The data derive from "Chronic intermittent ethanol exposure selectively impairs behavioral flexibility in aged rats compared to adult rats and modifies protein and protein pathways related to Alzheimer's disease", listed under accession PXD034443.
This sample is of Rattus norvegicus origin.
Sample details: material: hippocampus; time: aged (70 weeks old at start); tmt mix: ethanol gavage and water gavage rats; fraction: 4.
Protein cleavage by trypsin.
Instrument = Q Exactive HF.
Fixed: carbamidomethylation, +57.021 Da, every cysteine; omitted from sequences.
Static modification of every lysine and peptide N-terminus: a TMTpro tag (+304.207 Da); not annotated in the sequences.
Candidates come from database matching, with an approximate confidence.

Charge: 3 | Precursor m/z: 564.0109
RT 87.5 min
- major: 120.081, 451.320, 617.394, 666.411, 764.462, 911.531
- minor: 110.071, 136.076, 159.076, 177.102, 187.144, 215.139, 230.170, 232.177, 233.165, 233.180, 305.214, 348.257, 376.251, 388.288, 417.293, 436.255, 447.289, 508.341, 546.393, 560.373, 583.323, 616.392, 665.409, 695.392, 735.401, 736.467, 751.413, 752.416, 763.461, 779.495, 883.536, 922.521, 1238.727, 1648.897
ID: AAIGFFITGGK - near certain, 99%
Modifications: only the fixed ones; Elemental formula: C68[13C]14H130N14[15N]4O19; Theoretical neutral mass: 1689.0111 Da; Cleavages seen: 9 of 10; Observed mass: 1689.011 Da; Residues the ladder does not order: T8-G9
Explained peaks: 451.320 y(1)+, 508.341 y(2)+, 666.411 y(4)+, 779.495 y(5)+, 376.251 b(1)+, 447.289 b(2)+, 560.373 b(3)+, 617.394 b(4)+, 764.462 b(5)+, 911.531 b(6)+, 348.257 a(1)+, 736.467 a(5)+, 883.536 a(6)+, 159.076 int(TG), 187.144 int(IT-CO), 215.139 int(IT), 120.081 Imm-F, 305.214 cleaved tag